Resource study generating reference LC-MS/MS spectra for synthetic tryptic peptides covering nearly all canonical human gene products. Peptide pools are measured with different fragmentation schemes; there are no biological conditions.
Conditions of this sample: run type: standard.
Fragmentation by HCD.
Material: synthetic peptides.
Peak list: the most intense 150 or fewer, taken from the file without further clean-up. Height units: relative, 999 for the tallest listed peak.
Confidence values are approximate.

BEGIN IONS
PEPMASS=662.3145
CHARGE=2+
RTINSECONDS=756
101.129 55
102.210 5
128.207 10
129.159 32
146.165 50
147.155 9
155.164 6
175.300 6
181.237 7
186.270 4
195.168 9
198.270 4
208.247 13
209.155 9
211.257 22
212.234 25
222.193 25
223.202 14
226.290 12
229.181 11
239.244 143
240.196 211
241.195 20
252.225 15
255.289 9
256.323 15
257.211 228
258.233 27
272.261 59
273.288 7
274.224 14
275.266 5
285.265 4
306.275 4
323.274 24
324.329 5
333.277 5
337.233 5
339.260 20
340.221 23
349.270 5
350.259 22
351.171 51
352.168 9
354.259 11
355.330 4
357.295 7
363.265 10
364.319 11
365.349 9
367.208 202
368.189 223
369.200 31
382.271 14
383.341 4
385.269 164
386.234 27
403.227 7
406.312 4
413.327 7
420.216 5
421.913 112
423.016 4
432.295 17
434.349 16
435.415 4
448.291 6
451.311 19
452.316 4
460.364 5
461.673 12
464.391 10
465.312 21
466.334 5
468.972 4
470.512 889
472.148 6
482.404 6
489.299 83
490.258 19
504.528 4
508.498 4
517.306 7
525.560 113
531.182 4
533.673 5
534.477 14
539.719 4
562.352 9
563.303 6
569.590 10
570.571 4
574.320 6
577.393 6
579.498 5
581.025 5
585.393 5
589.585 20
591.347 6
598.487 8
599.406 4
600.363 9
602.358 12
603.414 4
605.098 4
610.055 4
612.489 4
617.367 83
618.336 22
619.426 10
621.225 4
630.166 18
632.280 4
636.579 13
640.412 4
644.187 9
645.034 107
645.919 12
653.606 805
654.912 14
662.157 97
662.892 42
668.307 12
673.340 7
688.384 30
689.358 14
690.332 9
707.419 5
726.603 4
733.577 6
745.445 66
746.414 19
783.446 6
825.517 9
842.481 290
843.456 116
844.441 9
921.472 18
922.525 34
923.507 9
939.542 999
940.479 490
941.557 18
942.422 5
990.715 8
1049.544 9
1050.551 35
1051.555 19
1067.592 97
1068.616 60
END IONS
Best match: QQQPPGAQGC[Carbamidomethyl]PR
Probability correct: 60%
Interpreted peaks: 690.33 [b7-NH3]